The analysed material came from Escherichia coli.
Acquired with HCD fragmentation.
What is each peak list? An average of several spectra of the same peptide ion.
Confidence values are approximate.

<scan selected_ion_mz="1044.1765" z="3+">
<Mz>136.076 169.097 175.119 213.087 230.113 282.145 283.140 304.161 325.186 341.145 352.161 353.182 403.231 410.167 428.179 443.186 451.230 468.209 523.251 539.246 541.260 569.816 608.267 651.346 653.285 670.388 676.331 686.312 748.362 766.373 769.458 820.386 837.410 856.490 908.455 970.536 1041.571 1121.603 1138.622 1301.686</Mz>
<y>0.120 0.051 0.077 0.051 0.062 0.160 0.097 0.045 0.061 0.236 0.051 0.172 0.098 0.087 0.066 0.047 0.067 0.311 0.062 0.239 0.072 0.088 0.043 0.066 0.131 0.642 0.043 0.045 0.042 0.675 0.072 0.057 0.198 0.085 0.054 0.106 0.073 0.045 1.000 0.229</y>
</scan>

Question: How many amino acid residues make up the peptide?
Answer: It has 30 residues.

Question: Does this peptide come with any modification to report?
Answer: Yes. On the peptide: cyclisation to pyroglutamate on Q1.

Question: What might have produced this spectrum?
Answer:
1. Q(-17.03)VAADANLAASMYPDQSLYPANSVPAVVER: firm

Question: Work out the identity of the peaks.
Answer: immonium Y (136.076); int PA (169.097); y1 (175.119); int PD (213.087); int AAS (230.113); b3 (282.145); int PAN (283.140); y2 (304.161); a4 (325.186); int PDQ (341.145); b4 (353.182); y3 (403.231); int PDQS (428.179); b5 (468.209); b6 (539.246); int PDQSL (541.260); y11^2 (569.816); y12^2 (651.346); b7 (653.285); y6 (670.388); b8-18 (748.362); b8 (766.373); y7 (769.458); b9-17 (820.386); b9 (837.410); y8 (856.490); b10 (908.455); y9 (970.536); y10 (1041.571); y11-17 (1121.603); y11 (1138.622); y12 (1301.686)

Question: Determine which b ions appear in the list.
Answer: b3, b4, b5, b6, b7, b8, b9 and b10.

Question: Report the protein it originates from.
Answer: Isocitrate lyase (aceA, P0A9G6), residues 94 to 123.

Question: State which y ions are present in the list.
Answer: y1, y2, y3, y6, y7, y8, y9, y10, y11 and y12.

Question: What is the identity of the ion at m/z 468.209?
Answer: m/z 468.209 is assigned as b5, that is, the first 5 residues (QVAAD), charge 1+.